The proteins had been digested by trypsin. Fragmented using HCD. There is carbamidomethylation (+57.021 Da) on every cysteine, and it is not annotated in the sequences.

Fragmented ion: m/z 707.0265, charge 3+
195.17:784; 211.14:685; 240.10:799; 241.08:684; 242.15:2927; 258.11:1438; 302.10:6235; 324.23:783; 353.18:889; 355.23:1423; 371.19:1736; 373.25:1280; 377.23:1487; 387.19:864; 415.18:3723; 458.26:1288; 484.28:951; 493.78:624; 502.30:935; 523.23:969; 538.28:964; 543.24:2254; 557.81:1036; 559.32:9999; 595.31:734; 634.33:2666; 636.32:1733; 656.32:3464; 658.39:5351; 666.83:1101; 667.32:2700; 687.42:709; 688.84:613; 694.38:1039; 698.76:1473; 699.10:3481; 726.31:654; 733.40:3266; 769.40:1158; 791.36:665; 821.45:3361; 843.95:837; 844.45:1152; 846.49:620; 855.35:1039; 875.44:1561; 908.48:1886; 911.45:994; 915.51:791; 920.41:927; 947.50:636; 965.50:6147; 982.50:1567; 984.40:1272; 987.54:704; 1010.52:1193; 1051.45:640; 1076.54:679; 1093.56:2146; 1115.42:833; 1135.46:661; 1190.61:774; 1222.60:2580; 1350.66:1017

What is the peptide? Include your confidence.
(+43.01)-EELQLLQEQGSYVGEVVR
Confidence: firm, 99%

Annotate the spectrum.
y_3 373.25, y_4 502.30, y_5 559.32, y_6 658.39, y_7 821.45, y_8 908.48, y_9 965.50, y_10 1093.56, y_11 1222.60, y_12 1350.66, b_2 302.10, b_3 415.18, b_4 543.24, b_5 656.32, b_6 769.40, y_9-H2O 947.50, y_10-NH3 1076.54, y_10-H2O++ 538.28, y_12-H2O++ 666.83, y_12-NH3++ 667.32, y_15-H2O++ 843.95, a_3 387.19, internal QE-H2O 240.10, internal LQ 242.15, internal QE 258.11, internal ELQ-H2O 353.18, internal LQL 355.23, internal ELQ 371.19, internal ELQL 484.28, y_15-H2O++ isotope 844.45

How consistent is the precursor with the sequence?
The mass error is -0.8 ppm, as the calculated m/z is 707.0270.

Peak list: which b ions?
b2, b3, b4, b5 and b6.

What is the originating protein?
26S proteasome regulatory subunit 8 (PSMC5, P62195), residues 61 to 78.

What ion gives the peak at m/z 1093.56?
m/z 1093.56 is y_10: the last 10 residues (QGSYVGEVVR), charge 1+.